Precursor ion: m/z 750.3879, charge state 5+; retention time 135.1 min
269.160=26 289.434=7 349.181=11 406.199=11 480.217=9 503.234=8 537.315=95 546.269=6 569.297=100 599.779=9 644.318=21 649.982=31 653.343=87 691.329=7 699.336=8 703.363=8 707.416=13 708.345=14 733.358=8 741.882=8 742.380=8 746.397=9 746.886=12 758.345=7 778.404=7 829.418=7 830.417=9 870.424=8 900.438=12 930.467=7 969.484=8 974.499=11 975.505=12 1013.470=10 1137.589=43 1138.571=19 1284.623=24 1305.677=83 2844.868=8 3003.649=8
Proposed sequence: TKGDTPASAASTGAAQIISAAGDTLSVPAPAVQHEDTIK
Match confidence: probable
Other possibilities: none
Chemical formula: C159H263N45O59; Precursor error: +1.8 ppm; Share of listed intensity explained: 60%; Bonds covered: 10 of 38; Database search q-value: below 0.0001; Protein match: MICOS complex subunit Mic60 (Immt, Q8CAQ8); Protein positions: 131-169; Neutral mass: 3746.903 Da; Residues whose order the peaks leave open: T1-A9, S11-A15, I17-L25, S26-V27, P28-A29, P30-A31, H34-K39
Peak identities: 742.38 y6 | 870.42 y7 | 969.48 y8 | 1137.59 y10 | 569.30 y10^2 | 1305.68 y12 | 653.34 y12^2 | 746.40 y14^2 | 778.40 y23^3 | 829.42 b9 | 900.44 b10 | 644.32 b15^2 | 708.35 b16^2 | 930.47 y18-H2O^2 | 269.16 b3-H2O | 406.20 b9-H2O^2 | 599.78 b14-H2O^2 | 699.34 b16-H2O^2 | 1013.47 b23-NH3^2

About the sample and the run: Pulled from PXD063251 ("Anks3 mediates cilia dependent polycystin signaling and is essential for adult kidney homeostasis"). In terms of species, the sample is from Mus musculus. Recorded for this sample: strain: Pkd1 flox/flox; Pax8rtTA; TetOCre; material: primary kidney cell culture; extract: anti-Anks3 immunoprecipitate, 75 kDa gel band. Protein cleavage by trypsin. Acquisition instrument: Q Exactive Plus.